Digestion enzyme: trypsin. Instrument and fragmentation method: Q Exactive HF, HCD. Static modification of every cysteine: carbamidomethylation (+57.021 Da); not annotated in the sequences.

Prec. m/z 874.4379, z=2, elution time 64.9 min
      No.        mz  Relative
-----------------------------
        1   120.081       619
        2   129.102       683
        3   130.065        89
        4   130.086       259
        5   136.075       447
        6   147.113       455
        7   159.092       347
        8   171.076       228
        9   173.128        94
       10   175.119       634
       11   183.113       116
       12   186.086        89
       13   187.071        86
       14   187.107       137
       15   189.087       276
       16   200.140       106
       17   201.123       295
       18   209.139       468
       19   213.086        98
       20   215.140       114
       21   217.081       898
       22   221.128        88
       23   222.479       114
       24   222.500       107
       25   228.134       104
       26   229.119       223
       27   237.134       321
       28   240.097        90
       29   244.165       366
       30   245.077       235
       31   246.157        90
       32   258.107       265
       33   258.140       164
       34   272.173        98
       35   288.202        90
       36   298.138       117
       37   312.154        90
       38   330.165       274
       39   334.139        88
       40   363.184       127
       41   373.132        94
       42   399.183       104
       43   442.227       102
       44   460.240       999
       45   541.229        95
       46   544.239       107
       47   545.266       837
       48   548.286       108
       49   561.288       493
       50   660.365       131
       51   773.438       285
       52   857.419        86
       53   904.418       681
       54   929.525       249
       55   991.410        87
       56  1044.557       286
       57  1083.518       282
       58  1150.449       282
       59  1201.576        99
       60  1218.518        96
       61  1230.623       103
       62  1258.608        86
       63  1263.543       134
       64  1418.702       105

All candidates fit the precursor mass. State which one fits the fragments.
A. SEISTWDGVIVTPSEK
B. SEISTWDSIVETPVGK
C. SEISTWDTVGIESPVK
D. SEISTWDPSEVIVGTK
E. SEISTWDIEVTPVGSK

The answer is A. Counting the matched b and y ions gives 12 for A, 7 for B, 7 for C, 7 for D and 7 for E.

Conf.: high
Fragment matches: [(129.10, "y1-H2O"), (130.09, "y1-NH3"), (147.11, "y1"), (159.09, "Imm-W"), (189.09, "a2"), (217.08, "b2"), (258.14, "y2-H2O"), (312.15, "b3-H2O"), (330.17, "b3"), (363.18, "y3"), (399.18, "b4-H2O"), (442.23, "y4-H2O"), (460.24, "y4"), (561.29, "y5"), (660.37, "y6"), (773.44, "y7"), (929.53, "y9"), (1044.56, "y10"), (1230.62, "y11"), (1418.70, "y13")]